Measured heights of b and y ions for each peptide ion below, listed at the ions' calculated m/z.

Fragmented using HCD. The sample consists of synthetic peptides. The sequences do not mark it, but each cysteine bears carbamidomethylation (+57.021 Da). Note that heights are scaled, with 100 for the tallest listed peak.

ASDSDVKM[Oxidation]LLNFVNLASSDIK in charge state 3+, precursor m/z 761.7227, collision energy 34
1. 1337.641: 3 (b12)
2. 1207.632: 17 (y11)
3. 1190.572: 20 (b11)
4. 1093.589: 17 (y10)
5. 1076.529: 13 (b10)
6. 963.445: 30 (b9)
7. 946.520: 35 (y9)
8. 854.969: 2 (y15++)
9. 850.361: 20 (b8)
10. 847.452: 100 (y8)
11. 733.409: 33 (y7)
12. 703.326: 10 (b7)
13. 669.324: 22 (b12++)
14. 620.325: 64 (y6)
15. 595.790: 14 (b11++)
16. 575.231: 15 (b6)
17. 549.288: 43 (y5)
18. 538.768: 4 (b10++)
19. 482.226: 4 (b9++)
20. 476.162: 14 (b5)
21. 462.256: 14 (y4)
22. 425.684: 6 (b8++)
23. 375.224: 9 (y3)
24. 361.135: 19 (b4)
25. 274.103: 6 (b3)
26. 260.197: 32 (y2)
27. 159.076: 17 (b2)
28. 147.113: 16 (y1)

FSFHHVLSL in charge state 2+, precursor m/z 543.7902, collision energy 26
1. 955.478: 10 (b8)
2. 939.505: 11 (y8)
3. 868.446: 74 (b7)
4. 852.473: 16 (y7)
5. 755.362: 65 (b6)
6. 705.404: 10 (y6)
7. 656.294: 28 (b5)
8. 568.345: 9 (y5)
9. 519.235: 8 (b4)
10. 478.243: 80 (b8++)
11. 470.256: 15 (y8++)
12. 434.727: 60 (b7++)
13. 431.286: 2 (y4)
14. 426.740: 13 (y7++)
15. 378.185: 26 (b6++)
16. 332.218: 13 (y3)
17. 328.651: 2 (b5++)
18. 235.108: 11 (b2)
19. 219.134: 100 (y2)
20. 132.102: 15 (y1)
21. 110.071: 1 (H immonium)

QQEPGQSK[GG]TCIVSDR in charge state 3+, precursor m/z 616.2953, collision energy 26
1. 1179.579: 4 (y9)
2. 850.409: 35 (y7)
3. 795.881: 13 (y13++)
4. 755.332: 3 (b7)
5. 749.361: 22 (y6)
6. 731.359: 100 (y12++)
7. 682.833: 5 (y11++)
8. 668.300: 5 (b6)
9. 590.293: 14 (y9++)
10. 589.330: 22 (y5)
11. 546.777: 8 (y8++)
12. 476.246: 32 (y4)
13. 425.708: 4 (y7++)
14. 386.167: 7 (b3)
15. 377.178: 18 (y3)
16. 375.184: 5 (y6++)
17. 290.146: 2 (y2)
18. 257.124: 7 (b2)
19. 175.119: 5 (y1)